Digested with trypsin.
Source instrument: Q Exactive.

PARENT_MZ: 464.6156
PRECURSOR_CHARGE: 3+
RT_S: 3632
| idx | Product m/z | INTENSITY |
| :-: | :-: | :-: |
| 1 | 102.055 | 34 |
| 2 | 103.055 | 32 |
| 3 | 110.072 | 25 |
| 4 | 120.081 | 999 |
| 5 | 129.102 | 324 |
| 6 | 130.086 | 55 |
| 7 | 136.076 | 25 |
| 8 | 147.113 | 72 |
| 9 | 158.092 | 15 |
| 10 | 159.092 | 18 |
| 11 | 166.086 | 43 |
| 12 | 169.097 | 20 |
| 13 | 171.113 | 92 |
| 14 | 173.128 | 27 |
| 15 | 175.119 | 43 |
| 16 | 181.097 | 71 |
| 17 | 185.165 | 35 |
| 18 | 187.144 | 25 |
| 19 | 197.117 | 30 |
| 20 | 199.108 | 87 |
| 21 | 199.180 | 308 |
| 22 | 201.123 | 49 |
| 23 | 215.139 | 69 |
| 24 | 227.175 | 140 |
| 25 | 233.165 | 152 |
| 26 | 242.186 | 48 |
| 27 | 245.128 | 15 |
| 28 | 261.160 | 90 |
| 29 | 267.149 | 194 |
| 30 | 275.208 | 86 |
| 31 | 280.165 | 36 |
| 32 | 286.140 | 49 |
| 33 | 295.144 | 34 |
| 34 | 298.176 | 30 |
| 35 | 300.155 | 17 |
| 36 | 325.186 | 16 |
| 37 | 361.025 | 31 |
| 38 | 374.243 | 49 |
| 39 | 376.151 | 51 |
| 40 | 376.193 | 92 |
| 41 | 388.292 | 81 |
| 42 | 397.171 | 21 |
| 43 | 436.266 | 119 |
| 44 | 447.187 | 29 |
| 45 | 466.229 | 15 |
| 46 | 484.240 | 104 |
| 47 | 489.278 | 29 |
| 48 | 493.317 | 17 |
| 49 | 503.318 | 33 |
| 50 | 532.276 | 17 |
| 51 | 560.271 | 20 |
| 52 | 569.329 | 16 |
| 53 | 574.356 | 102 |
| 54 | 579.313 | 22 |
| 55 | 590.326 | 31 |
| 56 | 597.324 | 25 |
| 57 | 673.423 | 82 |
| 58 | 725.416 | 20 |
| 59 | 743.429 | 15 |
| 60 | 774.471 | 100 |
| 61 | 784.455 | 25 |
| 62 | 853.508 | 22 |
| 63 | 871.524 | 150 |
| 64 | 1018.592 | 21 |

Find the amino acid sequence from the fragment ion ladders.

Charge 3+ and m/z 464.6156 put the neutral mass of the precursor at 1390.825 Da.

In the y series, reading runs from the C-terminus and begins at water plus a proton (19.018):
y1 147.113: +128.095 = K
y2 275.208: +128.095 = K
y3 388.292: +113.084 = L/I
y4 503.318: +115.026 = D
y5 574.356: +71.038 = A
y6 673.423: +99.067 = V
y7 774.471: +101.048 = T
y8 871.524: +97.053 = P
y9 1018.592: +147.068 = F
Step from the last y ion to MH+: 373.24 = a gap, not read here

From the N-terminus, the b series, with one proton (1.007) as its origin:
b2 227.175: +226.168 = a mass that would fit L/I + L/I
b3 374.243: +147.068 = F

Result: (226.168 Da)FFPTVADLKK, incomplete where a mass is shown. Read L as L or I.

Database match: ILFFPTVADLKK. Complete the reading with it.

226.168 Da is IL, whose residues add up to 226.168.
Whole peptide: calculated 1390.822 Da, measured 1390.825.

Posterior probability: 99%
Fragment annotation: F immonium (120.081), y1-H2O (129.102), y1-NH3 (130.086), y1 (147.113), internal VA (171.113), internal TV-CO (173.128), internal PT-H2O (181.097), internal PT (199.108), a2 (199.180), internal TV (201.123), b2 (227.175), internal LF-CO (233.165), internal LK (242.186), internal FP (245.128), internal LF (261.160), internal FF-CO (267.149), y2 (275.208), internal PTV-H2O (280.165), internal VAD (286.140), internal FF (295.144), internal PTV (298.176), internal ADL (300.155), b3 (374.243), y3 (388.292), y8++ (436.266), internal PTVAD (484.240), y4 (503.318), y5 (574.356), internal PTVADL (597.324), y6 (673.423), y7 (774.471), y8-H2O (853.508), y8 (871.524), y9 (1018.592)